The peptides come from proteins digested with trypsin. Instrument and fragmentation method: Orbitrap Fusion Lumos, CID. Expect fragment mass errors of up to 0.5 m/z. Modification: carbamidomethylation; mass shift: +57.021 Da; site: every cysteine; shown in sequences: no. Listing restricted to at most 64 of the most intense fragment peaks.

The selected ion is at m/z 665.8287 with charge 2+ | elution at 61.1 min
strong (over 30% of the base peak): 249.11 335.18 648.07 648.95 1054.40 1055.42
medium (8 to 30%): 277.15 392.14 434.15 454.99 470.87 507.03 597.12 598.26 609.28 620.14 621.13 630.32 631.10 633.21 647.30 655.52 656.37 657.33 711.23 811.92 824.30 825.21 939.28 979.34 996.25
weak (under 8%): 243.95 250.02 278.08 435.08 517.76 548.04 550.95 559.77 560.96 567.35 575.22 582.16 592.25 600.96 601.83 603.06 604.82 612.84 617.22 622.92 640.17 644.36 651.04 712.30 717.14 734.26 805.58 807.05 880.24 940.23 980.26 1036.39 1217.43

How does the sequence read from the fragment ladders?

At charge 2+, a precursor m/z of 665.8287 gives a neutral mass of 1329.643 Da.

We read the y series from the C-terminus, starting from water plus a proton (19.018):
y(n) 335.18: +316.16 = a gap that could be C(+57.02) + R
y(n) 434.15: +98.97 = V
y(n) 597.12: +162.97 = Y
y(n) 711.23: +114.11 = N
y(n) 824.30: +113.07 = L/I
y(n) 939.28: +114.98 = D
y(n) 1054.40: +115.12 = D
y(n) 1217.43: +163.03 = Y
Gap from the last y ion to MH+: 113.22 = L/I

Reading the b ions from the N-terminus, with a proton (1.007) as the start:
b2 277.15: +276.14 = a gap that could be E + F, or E + M(+15.99), or L/I + Y
b3 392.14: +114.99 = D
b4 507.03: +114.89 = D
b5 620.14: +113.11 = L/I
b6 734.26: +114.12 = N
b8 996.25: +261.99 = a gap that could be D + F, or D + M(+15.99), or M + M, or V + Y
The gap from the last b ion to the whole peptide (MH+, less water) is 316.39, which corresponds to a gap that could be C(+57.02) + R

These steps get as far as LYDDLNYV{316.16}, leaving the gaps open. L stands for leucine or isoleucine, which have the same mass.

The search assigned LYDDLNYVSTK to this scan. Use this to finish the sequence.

The gap of 316.16 is STK, calculated 316.175.
Total: 1329.645 Da calculated, 1329.643 Da from the precursor.

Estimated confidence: 99%
Fragment annotation:
249.11 a2
277.15 b2
335.18 y3
392.14 b3
434.15 y4
507.03 b4
592.25 a5
597.12 y5
609.28 y10^2
620.14 b5
711.23 y6
712.30 y6 iso1
717.14 b6-17
734.26 b6
824.30 y7
880.24 b7-17
939.28 y8
940.23 y8 iso1
979.34 b8-17
996.25 b8
1036.39 y9-18
1054.40 y9
1055.42 y9 iso1
1217.43 y10